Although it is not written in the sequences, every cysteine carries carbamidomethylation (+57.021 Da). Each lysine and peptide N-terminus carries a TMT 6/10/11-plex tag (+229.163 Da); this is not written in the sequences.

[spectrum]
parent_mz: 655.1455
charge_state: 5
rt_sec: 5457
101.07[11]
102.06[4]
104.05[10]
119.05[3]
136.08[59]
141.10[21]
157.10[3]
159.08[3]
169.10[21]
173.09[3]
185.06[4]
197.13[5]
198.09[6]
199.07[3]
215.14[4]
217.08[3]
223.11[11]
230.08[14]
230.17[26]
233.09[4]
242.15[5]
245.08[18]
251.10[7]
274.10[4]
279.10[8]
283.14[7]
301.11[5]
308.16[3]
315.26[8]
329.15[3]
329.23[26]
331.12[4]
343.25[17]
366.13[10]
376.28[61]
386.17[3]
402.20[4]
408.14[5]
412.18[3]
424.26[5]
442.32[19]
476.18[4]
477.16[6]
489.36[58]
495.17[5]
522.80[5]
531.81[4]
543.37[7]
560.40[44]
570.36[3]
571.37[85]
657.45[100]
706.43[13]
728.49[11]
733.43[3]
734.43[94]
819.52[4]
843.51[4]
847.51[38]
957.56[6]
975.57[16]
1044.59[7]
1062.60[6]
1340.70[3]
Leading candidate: IVEYLQSYDEITAMTGDGVNDAPALK
Conf.: 99%
Mods: only the fixed ones | Chemical formula: C139[13C]8H233N31[15N]2O48S | Bond coverage: 15 of 25 | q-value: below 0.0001 | From protein: Sarcoplasmic/endoplasmic reticulum calcium ATPase 1 (Atp2a1, Q8R429) | Residues: 687-712 | Observed mass: 3270.691 Da
Peak labels: [(657.45, "y4"), (734.43, "b4"), (571.37, "b3"), (376.28, "y1"), (136.08, "imm(Y)"), (489.36, "y2"), (560.40, "y3"), (847.51, "b5"), (329.23, "y4^2"), (230.17, "tag ion"), (169.10, "int. AP"), (141.10, "int. AP-CO"), (442.32, "b2"), (245.08, "int. DE"), (343.25, "b1"), (975.57, "b6"), (230.08, "int. ND"), (706.43, "a4"), (101.07, "imm(Q)"), (728.49, "y5"), (223.11, "int. SY-CO"), (104.05, "imm(M)"), (366.13, "int. SYD"), (315.26, "a1"), (279.10, "int. YD"), (1044.59, "b7-H2O"), (543.37, "a3"), (251.10, "int. SY"), (957.56, "y7"), (1062.60, "b7"), (408.14, "int. YDE"), (197.13, "int. IT-H2O"), (301.11, "int. NDA"), (242.15, "int. LQ"), (495.17, "int. SYDE"), (331.12, "int. TGDG"), (819.52, "a5"), (102.06, "imm(E)"), (215.14, "int. IT"), (843.51, "y6"), (274.10, "int. TGD"), (233.09, "int. MT"), (217.08, "int. DE-CO"), (159.08, "int. TG"), (329.15, "int. VND"), (386.17, "int. DGVN"), (157.10, "int. GV"), (173.09, "int. TA"), (1340.70, "b9")]

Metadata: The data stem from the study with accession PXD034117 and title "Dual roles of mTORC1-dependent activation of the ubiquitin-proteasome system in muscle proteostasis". The origin of the sample is Mus musculus. Recorded for this sample: material: skeletal muscle. Protein cleavage by trypsin. Data acquired on Q Exactive HF.